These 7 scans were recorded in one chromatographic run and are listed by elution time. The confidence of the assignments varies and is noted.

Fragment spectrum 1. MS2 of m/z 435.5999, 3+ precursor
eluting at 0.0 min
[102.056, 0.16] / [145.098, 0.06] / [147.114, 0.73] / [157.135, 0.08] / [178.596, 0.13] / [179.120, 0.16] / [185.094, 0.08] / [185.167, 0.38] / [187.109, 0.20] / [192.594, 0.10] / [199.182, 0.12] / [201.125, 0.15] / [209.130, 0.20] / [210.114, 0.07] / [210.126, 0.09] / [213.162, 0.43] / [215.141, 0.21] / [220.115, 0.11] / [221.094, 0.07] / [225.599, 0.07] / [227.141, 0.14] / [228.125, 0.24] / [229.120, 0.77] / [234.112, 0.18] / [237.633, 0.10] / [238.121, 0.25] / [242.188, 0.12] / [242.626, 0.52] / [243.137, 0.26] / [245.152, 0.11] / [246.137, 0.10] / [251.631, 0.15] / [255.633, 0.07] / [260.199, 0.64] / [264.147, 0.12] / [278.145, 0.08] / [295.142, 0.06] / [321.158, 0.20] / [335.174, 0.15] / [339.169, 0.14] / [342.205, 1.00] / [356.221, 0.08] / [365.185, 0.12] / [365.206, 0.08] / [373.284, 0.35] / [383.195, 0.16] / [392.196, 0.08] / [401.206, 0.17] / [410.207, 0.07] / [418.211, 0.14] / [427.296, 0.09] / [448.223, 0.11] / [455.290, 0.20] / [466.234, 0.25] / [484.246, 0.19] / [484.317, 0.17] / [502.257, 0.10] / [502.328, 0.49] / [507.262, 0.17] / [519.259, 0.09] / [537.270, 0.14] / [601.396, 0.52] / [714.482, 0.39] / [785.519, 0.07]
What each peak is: b5 at 519.26, a2 at 209.13
Candidate sequences:
  [Acetyl]-PPPANLPSLK[TMT6plex], probability 25%
  another sequence or form, probability 75%

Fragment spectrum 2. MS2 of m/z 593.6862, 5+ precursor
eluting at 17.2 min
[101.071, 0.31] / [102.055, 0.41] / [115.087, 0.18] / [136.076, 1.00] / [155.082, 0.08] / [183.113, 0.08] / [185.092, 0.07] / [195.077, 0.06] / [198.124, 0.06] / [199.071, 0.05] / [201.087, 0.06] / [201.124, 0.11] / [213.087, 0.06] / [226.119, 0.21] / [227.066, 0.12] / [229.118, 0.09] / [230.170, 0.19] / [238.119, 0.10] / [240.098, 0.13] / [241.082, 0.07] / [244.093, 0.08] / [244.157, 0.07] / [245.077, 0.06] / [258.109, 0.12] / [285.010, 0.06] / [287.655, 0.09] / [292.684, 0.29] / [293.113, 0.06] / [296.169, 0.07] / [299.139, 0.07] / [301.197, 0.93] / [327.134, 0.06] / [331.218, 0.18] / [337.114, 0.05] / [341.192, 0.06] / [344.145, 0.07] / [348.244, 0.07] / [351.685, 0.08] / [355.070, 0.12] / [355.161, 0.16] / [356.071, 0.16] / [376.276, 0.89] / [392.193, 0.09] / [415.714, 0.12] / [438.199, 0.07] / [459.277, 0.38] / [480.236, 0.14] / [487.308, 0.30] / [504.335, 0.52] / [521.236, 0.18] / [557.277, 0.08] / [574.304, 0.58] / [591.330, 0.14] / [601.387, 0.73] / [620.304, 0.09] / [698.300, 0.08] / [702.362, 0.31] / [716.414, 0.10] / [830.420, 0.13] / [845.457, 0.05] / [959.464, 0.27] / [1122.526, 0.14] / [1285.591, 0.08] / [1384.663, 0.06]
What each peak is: y1 +K[TMT6plex] at 376.28, y2 +Q at 504.34, y3 +P at 601.39, y3²⁺ at 301.20, y4 +D at 716.41, y5 +E at 845.46, b1 +[TMT6plex]-T at 331.22, b2 +Q at 459.28, b3 +D at 574.30, b4 +Q at 702.36, b5 +Q at 830.42, b6 +E at 959.46, b7 +Y at 1122.53, b8 +Y at 1285.59, b9 +V at 1384.66, y2-NH3 at 487.31, y2-NH3²⁺ at 244.16, y3-NH3²⁺ at 292.68, b3-NH3 at 557.28, int PG at 155.08, int VT-H2O at 183.11, int DP-CO at 185.09, int PQ-CO at 198.12, int AE at 201.09, int VT at 201.12, int DP at 213.09, int PQ at 226.12, int ED-H2O at 227.07, int EV at 229.12, int QE-H2O at 240.10, int QD at 244.09, int ED at 245.08, int QE at 258.11, int EY at 293.11, int YY-CO at 299.14, int YY at 327.13, int VED at 344.15, int PGAE at 355.16, immonium Q at 101.07, immonium E at 102.06, immonium Y at 136.08, intact tag at 230.17
Candidate sequences:
  [TMT6plex]-TQDQQEYYVTT[Phospho]PGAEVEDPQK[TMT6plex], probability 80%
  [TMT6plex]-TQDQQEYYVT[Phospho]TPGAEVEDPQK[TMT6plex], probability 15%
Too few site-determining ions to place the modification firmly.

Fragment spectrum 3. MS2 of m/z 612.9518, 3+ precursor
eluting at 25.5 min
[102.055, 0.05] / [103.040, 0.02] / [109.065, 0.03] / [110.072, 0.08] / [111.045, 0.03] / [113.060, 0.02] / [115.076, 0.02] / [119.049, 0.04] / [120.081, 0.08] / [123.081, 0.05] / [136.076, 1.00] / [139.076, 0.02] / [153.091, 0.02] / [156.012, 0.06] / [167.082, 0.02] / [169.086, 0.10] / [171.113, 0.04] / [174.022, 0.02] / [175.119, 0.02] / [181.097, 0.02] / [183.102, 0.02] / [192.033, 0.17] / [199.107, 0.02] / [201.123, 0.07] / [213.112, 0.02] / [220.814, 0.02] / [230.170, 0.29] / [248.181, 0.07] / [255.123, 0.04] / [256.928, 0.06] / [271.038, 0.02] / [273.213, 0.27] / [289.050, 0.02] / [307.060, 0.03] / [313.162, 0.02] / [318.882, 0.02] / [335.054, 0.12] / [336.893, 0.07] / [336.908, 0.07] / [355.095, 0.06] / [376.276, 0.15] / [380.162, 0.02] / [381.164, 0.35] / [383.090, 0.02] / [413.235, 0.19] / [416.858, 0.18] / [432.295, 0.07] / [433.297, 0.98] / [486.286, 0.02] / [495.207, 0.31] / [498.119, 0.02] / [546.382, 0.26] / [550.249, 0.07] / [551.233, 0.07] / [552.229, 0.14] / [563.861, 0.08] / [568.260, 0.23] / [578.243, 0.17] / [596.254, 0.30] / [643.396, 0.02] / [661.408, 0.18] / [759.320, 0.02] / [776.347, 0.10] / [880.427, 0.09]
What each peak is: -
Candidate sequences: unidentified

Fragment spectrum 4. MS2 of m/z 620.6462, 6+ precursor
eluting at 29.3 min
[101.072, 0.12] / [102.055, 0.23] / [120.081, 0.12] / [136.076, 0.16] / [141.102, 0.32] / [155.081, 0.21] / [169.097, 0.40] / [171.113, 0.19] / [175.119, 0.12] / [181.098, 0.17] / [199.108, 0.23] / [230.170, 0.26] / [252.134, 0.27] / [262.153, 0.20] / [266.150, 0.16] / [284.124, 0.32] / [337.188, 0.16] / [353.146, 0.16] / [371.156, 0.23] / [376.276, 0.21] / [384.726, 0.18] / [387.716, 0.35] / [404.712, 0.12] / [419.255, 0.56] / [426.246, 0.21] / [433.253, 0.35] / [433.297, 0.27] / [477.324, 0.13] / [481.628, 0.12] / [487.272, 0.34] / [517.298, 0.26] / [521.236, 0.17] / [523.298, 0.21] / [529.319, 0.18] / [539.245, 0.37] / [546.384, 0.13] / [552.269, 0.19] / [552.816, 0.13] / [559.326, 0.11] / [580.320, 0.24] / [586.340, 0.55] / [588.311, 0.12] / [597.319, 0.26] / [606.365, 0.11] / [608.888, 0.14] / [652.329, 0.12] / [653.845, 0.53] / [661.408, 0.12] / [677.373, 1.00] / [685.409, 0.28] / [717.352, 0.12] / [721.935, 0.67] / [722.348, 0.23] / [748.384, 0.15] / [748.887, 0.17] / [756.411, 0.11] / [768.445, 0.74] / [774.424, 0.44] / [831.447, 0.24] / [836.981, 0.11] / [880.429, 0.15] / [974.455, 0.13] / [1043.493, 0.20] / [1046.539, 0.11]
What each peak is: y1 +R at 175.12, y4 +PGP at 426.25, y5 +P at 523.30, y5²⁺ at 262.15, y6 +G at 580.32, y7 +P at 677.37, y8 +P at 774.42, y8²⁺ at 387.72, y9 +G at 831.45, y12 +GSA at 1046.54, y17²⁺ at 748.38, b2 +[TMT6plex]-EQ at 487.27, b3 +V at 586.34, b4 +V at 685.41, b5-H3PO4 at 768.45, b7-NH3 at 1043.49, int PPG at 252.13, int PPA at 266.15, int PAD at 284.12, int PPAA at 337.19, int PADS at 371.16, int PPAASD at 539.25, immonium Q at 101.07, immonium E at 102.06, intact tag at 230.17, y17²⁺ 13C at 748.89
Candidate sequences:
  [TMT6plex]-EQVVT[Phospho]PPAASDIPADSPAPAPPGPTGSAGPPGPPGPR, probability 90%
Molecular formula: C158[13C]4H254N42[15N]O55P; Cleavages seen: 12 of 36

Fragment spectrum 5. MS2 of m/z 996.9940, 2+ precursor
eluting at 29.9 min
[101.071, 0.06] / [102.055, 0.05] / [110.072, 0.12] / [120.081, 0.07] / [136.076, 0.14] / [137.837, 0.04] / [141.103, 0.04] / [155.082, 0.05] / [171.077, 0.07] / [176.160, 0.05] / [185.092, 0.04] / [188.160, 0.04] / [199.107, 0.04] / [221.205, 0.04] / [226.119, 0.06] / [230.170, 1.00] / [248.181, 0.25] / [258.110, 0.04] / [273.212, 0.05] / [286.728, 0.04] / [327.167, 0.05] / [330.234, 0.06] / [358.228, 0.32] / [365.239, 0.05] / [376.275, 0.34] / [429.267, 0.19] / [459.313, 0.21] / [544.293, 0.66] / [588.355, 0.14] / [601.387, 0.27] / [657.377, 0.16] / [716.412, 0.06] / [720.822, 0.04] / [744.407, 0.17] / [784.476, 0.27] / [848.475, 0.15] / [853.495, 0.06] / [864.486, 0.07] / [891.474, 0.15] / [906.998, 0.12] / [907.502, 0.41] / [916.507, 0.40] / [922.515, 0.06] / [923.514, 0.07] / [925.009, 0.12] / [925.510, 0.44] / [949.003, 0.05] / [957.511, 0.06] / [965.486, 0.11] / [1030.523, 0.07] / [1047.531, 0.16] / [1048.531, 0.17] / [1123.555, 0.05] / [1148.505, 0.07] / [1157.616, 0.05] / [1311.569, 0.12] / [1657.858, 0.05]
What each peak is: y1 +K[TMT6plex] at 376.28, y5 at 848.48, b1 +[TMT6plex]-Q at 358.23, b2 +A at 429.27, b3 +D at 544.29, b4 +L at 657.38, b5 +S at 744.41, b6 +F at 891.47, y2-CH4SO at 459.31, y3-CH4SO at 588.36, y5-CH4SO at 784.48, b8-H3PO4 at 1047.53, a1 at 330.23, a5 at 716.41, immonium Q at 101.07, immonium E at 102.06, immonium F at 120.08, intact tag at 230.17, b8-H3PO4 13C at 1048.53
Candidate sequences:
  [TMT6plex]-QADLSFSS[Phospho]PVEM[Oxidation]K[TMT6plex], probability 75%
  [TMT6plex]-QADLSFS[Phospho]SPVEM[Oxidation]K[TMT6plex], probability 20%
Too few site-determining ions to place the modification firmly.

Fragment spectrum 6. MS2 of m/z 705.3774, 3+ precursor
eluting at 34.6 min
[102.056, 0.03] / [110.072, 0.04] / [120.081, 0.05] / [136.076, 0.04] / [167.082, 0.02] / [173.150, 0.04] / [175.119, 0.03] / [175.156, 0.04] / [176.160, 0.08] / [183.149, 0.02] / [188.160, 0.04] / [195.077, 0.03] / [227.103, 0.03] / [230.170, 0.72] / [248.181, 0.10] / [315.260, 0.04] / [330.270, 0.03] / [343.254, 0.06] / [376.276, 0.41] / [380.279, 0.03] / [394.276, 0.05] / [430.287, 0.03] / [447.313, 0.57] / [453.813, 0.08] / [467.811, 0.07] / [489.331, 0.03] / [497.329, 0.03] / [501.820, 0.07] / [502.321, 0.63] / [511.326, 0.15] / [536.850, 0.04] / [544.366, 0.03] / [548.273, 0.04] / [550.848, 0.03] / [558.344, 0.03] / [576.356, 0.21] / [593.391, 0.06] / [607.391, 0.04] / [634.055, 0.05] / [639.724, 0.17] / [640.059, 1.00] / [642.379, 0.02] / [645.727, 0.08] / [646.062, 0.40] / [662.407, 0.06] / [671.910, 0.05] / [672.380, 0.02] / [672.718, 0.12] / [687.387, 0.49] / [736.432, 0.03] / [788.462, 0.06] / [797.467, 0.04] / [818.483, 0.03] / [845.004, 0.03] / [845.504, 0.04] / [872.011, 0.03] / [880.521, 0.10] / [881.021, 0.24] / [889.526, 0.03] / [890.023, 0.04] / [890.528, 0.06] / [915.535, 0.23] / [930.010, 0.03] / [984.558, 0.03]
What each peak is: -
Candidate sequences: unidentified

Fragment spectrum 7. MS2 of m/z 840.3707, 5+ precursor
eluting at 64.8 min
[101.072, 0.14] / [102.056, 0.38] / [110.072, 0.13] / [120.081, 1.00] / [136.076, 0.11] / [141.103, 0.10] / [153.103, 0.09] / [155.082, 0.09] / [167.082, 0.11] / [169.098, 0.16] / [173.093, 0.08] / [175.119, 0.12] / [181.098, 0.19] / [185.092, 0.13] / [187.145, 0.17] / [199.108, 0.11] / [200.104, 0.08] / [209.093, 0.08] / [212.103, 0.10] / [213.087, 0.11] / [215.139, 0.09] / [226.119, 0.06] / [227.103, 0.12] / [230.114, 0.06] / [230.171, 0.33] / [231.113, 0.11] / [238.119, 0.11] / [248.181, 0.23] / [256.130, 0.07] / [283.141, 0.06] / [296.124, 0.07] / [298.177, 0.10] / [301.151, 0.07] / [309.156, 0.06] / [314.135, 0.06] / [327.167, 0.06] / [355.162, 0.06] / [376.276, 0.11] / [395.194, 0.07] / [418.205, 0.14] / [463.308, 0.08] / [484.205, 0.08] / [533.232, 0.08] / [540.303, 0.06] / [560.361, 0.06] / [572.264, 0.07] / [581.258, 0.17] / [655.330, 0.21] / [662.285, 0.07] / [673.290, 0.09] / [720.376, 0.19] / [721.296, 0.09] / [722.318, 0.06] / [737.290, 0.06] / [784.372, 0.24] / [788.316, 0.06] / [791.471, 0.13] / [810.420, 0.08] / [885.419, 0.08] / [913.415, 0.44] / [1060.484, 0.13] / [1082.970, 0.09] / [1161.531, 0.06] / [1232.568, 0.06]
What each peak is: y1 +R at 175.12, y3 +NE at 418.21, y4 +D at 533.23, y6 +GM at 721.30, b2 +[TMT6plex]-YF at 540.30, b3 +D at 655.33, b4 +E at 784.37, b5 +E at 913.42, b6 +F at 1060.48, b7 +T at 1161.53, b8 +A at 1232.57, a5 at 885.42, int TAQ-H2O at 283.14, int TAQ at 301.15, immonium Q at 101.07, immonium E at 102.06, immonium F at 120.08, immonium Y at 136.08, intact tag at 230.17
Candidate sequences:
  [TMT6plex]-YFDEEFTAQTITIT[Phospho]PPEK[TMT6plex]YDDDGM[Oxidation]DGMDNER, probability 30%
  [TMT6plex]-YFDEEFTAQTITITPPEK[TMT6plex]Y[Phospho]DDDGM[Oxidation]DGMDNER, probability 25%
  [TMT6plex]-YFDEEFTAQTITIT[Phospho]PPEK[TMT6plex]YDDDGMDGM[Oxidation]DNER, probability 20%
  [TMT6plex]-YFDEEFTAQT[Phospho]ITITPPEK[TMT6plex]YDDDGM[Oxidation]DGMDNER, probability 10%
  another sequence or form, probability 15%
Too few site-determining ions to place the modification firmly.

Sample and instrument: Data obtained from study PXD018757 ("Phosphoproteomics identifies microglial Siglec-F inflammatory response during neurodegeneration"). Sample source (organism): Mus musculus. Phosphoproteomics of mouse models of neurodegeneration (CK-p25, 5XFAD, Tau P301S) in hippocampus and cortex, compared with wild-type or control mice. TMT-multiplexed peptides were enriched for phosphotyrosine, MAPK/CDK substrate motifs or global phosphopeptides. Sample details: method: TMT labelled, phosphopeptide enrichment, LC-MS/MS. The protein sample was treated with trypsin for digestion. Fragmentation was done with HCD.